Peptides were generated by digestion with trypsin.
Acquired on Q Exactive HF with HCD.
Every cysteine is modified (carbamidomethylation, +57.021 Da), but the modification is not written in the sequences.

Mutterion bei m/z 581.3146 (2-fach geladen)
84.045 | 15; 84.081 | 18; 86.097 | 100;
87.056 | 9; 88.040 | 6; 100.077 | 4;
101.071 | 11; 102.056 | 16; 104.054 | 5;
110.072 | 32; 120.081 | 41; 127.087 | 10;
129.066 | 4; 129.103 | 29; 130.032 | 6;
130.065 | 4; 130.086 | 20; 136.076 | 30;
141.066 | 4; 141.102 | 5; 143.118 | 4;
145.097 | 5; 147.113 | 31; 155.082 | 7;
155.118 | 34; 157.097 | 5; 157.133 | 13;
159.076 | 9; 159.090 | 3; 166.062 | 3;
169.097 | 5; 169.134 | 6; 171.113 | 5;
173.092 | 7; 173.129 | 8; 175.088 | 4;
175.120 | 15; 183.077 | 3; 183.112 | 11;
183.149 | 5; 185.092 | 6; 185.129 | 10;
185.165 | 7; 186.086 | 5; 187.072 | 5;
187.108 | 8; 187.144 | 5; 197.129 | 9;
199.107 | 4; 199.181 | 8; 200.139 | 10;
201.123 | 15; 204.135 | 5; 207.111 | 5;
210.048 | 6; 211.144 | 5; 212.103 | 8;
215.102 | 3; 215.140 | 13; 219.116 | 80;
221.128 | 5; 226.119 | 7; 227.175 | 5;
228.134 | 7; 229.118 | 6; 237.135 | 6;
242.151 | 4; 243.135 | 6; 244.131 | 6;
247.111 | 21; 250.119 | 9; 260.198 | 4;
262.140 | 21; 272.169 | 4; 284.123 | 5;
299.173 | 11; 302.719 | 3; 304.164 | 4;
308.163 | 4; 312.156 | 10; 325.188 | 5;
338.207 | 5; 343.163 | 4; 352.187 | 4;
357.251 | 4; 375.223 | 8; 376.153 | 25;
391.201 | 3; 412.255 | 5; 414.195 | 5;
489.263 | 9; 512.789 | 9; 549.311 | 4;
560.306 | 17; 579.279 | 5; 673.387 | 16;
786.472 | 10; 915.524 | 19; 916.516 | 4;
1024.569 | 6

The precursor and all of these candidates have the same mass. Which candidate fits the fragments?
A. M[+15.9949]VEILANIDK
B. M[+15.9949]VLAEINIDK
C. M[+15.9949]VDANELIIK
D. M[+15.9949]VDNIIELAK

Choice A (M[+15.9949]VEILANIDK). Matched b and y ions stand at 10 for A, 6 for B, 4 for C and 3 for D.

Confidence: 99%
Annotated peaks: {"immonium L/I": 86.097, "a2": 219.116, "y1": 147.113, "y1-H2O": 129.103, "b3": 376.153, "b2": 247.111, "y2": 262.140, "y1-NH3": 130.086, "y8": 915.524, "immonium K-NH3": 84.081, "y5": 560.306, "y6": 673.387, "immonium E": 102.056, "immonium E-H2O": 84.045, "b2-CH4SO": 183.112, "internal-LAN": 299.173, "b3-CH4SO": 312.156, "y7": 786.472, "immonium N": 87.056, "y4": 489.263, "y3": 375.223, "y2-H2O": 244.131, "immonium D": 88.040, "internal-ILAN": 412.255, "internal-ANID": 414.195, "immonium M": 104.054, "internal-NID": 343.163, "prec-CH4SO²⁺": 549.311}